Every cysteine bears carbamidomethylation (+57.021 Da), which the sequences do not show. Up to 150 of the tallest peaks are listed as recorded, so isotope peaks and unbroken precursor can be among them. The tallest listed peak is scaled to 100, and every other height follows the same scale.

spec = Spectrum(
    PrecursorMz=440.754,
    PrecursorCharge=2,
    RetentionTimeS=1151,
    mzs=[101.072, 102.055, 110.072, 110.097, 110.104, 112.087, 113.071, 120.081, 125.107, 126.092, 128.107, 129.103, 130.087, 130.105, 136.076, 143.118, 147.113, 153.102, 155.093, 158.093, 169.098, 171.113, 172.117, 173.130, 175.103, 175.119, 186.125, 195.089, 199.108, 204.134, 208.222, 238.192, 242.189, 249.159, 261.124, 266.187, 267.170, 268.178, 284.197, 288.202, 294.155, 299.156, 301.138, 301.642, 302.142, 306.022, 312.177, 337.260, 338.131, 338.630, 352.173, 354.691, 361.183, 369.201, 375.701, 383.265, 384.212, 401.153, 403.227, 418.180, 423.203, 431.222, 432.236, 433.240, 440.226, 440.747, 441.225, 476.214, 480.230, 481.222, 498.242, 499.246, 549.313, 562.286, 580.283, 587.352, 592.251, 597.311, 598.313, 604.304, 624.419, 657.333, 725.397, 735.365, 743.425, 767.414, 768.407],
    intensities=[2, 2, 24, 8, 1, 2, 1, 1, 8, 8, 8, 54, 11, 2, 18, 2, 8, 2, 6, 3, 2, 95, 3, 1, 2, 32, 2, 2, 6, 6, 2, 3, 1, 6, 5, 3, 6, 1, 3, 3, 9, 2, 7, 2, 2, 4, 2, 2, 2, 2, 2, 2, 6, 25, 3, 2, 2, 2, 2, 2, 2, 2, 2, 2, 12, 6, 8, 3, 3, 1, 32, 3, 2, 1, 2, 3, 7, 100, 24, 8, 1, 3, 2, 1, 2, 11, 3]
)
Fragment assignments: y1 +R = 175.119; y2 +H = 312.177; y3 +G = 369.201; y4 +E = 498.242; y5 +V = 597.311; y5++ = 299.156; y6 +K(ac) = 767.414; y6++ = 384.212; b2 +LK(ac) = 284.197; b3 +V = 383.265; y1-NH3 = 158.093; y3-NH3 = 352.173; y4-H2O = 480.230; y5-NH3 = 580.283; y6-NH3++ = 375.701; b2-H2O = 266.187; b2-NH3 = 267.170; precursor-NH3++ = 432.236; int GH = 195.089; immonium E = 102.055; immonium H = 110.072; immonium R-NH3 = 112.087; immonium K(ac)-NH3 = 126.092; immonium K(ac) = 143.118; y4 isotope = 499.246; y5 isotope = 598.313
Proposed peptide: LK(ac)VEGHR
Confidence in the match: 0.75
Other possibilities: (ac)-LKVEGHR 0.10
The fragments leave the site open.
From protein: Aminoacylase-1 (ACY1, Q03154) | Position in protein: 128-134 | Taxon: Homo sapiens

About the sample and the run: The sample comes from Homo sapiens. Experimental condition: run type: fraction series; material: kidney cortex biopsy, pooled; fraction: gel slice 14. Digestion enzyme: trypsin. The peptides were measured on Q Exactive HF.